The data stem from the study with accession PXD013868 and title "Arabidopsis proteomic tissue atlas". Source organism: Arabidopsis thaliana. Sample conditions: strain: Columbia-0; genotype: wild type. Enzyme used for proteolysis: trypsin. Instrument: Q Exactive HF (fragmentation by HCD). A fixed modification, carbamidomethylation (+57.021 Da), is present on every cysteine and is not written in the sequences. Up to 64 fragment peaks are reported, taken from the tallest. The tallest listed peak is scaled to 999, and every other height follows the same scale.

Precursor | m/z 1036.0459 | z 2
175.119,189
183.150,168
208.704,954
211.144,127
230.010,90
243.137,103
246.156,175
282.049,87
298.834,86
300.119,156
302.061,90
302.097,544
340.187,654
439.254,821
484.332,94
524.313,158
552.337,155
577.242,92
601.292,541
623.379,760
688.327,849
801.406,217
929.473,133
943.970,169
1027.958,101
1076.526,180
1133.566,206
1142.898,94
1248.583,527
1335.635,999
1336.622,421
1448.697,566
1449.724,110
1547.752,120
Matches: {"ALPLEVISN(+0.98)GFQISPEEAR": "90%"}
Modified residues: deamidation on N9
Molecular formula: C92H147N23O31
Calculated monoisotopic mass: 2070.0633 Da
Share of listed intensity explained: 72%
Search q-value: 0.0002
Precursor neutral mass: 2070.077 Da
Stretches of unproven order: A1-L2, P3-E5, P15-E17
Ion assignments: y1 +R = 175.119; y2 +A = 246.156; y5 +PEE = 601.292; y6 +S = 688.327; y7 +I = 801.406; y8 +Q = 929.473; y9 +F = 1076.526; y10 +G = 1133.566; y11 +N(+0.98) = 1248.583; y12 +S = 1335.635; y13 +I = 1448.697; y14 +V = 1547.752; y17^2 +PLE = 943.970; b5 = 524.313; b6 +V = 623.379; internal LP-CO = 183.150; internal LP = 211.144; internal PLE = 340.187; internal PLEV = 439.254; internal PLEVI = 552.337